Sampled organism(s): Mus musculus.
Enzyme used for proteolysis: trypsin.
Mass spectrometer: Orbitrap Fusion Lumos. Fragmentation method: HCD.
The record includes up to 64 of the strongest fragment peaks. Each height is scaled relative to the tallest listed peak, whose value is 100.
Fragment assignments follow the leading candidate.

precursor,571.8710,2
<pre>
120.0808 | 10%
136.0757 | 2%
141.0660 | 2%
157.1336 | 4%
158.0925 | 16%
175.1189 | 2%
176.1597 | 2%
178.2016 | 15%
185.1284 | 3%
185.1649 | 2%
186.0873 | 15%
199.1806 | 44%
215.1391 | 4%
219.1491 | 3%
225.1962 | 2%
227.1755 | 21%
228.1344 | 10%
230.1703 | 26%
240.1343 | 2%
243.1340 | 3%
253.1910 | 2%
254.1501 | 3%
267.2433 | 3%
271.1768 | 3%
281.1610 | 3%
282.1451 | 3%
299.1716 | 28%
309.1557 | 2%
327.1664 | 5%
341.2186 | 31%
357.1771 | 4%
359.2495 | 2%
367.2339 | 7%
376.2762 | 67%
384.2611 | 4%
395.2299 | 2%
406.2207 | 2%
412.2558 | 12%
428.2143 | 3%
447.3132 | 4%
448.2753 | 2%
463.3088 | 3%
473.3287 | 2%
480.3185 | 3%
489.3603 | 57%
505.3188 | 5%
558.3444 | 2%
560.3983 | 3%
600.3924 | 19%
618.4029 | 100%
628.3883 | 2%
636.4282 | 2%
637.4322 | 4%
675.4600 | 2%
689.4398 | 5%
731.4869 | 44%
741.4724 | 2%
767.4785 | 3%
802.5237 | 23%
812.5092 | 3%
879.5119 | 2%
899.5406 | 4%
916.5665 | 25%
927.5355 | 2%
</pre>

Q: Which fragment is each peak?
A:
- 157.1336: int. AI-28
- 158.0925: int. NA-28
- 185.1284: int. AI
- 186.0873: int. NA
- 199.1806: a2
- 215.1391: int. IE-28
- 227.1755: b2
- 228.1344: int. IN
- 230.1703: intact tag
- 243.1340: int. IE
- 299.1716: int. INA
- 341.2186: b3
- 359.2495: y1-17
- 376.2762: y1
- 384.2611: a4
- 395.2299: b4-17
- 412.2558: b4
- 428.2143: int. NAIE
- 489.3603: y2
- 600.3924: y3-18
- 618.4029: y3
- 731.4869: y4
- 802.5237: y5
- 899.5406: y6-17
- 916.5665: y6

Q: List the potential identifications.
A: LINAIELK[+229.1629]
Estimated confidence: firm, 99%
Runners-up: nothing close

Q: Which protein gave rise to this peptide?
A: Methionine--tRNA ligase, cytoplasmic (Mars1, Q68FL6), residues 426 to 433.

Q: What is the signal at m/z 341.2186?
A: For m/z 341.2186, the assignment is b3: the first 3 residues (LIN), charge 1+.

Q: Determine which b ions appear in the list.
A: b2, b3 and b4.

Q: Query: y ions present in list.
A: y1, y2, y3, y4, y5 and y6.